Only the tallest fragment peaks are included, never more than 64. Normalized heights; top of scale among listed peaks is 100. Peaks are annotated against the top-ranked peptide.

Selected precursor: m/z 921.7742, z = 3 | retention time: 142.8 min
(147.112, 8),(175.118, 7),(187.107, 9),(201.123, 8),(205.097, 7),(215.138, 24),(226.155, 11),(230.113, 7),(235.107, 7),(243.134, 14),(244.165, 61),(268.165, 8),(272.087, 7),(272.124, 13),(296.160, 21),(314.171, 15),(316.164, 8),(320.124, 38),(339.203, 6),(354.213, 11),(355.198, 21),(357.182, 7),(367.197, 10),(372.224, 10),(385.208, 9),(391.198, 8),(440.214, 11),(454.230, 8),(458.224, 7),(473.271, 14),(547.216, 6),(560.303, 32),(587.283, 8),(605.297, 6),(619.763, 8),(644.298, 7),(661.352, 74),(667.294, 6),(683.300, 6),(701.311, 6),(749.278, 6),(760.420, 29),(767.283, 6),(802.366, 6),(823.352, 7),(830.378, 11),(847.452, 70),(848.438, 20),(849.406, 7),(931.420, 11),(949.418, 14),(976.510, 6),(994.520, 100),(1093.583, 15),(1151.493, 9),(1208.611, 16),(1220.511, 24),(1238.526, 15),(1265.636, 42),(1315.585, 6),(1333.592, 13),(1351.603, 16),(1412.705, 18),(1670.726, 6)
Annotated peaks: 994.52: y9 | 661.35: y6 | 847.45: y8 | 244.17: y2 | 1265.64: y12 | 320.12: int. N[+0.9840]GF | 560.30: y5 | 760.42: y7 | 1220.51: b13-H2O | 215.14: a2 | 296.16: b3-H2O | 355.20: y3-NH3 | 1412.71: y13 | 1351.60: b14 | 1208.61: y11 | 1238.53: b13 | 1093.58: y10 | 314.17: b3 | 243.13: b2 | 949.42: b10 | 473.27: y4 | 272.12: int. GDV | 1333.59: b14-H2O | 354.21: y3-H2O | 931.42: b10-H2O | 226.16: y2-H2O | 367.20: b4-H2O | 372.22: y3 | 385.21: b4 | 187.11: int. SV | 1151.49: b12 | 147.11: y1 | 454.23: b5-H2O | 201.12: int. SL | 230.11: int. TQ | 205.10: int. GF | 235.11: int. FS | 701.31: b8 | 976.51: y9-H2O | 1670.73: b17 | 683.30: b8-H2O
Suggested sequence: ELAASGN[+0.9840]GFTSDSLFGDVFSVTSTQPK [95%]
Error: +3.1 ppm | Intensity explained: 83% | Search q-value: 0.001 | Measured neutral mass: 2762.301 Da

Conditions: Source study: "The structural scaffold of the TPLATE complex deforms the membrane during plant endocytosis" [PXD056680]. Organism: Arabidopsis thaliana. Protein cleavage by trypsin.